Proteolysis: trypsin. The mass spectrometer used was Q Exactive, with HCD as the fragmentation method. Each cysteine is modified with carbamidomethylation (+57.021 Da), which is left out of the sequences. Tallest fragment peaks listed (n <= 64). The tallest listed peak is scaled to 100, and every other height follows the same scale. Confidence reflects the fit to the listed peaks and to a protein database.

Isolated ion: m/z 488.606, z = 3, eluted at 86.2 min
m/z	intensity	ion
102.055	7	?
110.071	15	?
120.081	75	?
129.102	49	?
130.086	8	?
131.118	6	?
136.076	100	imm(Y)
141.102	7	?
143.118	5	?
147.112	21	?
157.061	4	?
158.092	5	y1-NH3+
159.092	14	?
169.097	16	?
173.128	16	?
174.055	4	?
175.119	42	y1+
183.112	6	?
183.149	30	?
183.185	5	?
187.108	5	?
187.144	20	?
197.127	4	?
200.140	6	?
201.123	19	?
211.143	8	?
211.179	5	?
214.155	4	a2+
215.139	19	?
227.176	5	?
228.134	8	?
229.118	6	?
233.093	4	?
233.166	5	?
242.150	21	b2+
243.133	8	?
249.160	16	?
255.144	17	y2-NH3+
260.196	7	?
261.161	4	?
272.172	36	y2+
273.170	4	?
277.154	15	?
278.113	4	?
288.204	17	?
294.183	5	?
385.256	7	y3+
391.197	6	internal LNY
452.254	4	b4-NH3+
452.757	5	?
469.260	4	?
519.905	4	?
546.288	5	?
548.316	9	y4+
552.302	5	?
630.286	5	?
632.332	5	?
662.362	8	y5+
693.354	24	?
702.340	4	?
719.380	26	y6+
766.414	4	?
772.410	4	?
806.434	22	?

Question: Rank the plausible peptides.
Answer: LQLNYLGNYIPR
Confidence in the match: 99%

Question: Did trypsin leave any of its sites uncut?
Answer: It has none.

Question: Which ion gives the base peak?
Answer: m/z 136.076 represents imm(Y), namely the immonium ion of tyrosine.

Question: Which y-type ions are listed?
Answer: y1, y2, y3, y4, y5 and y6.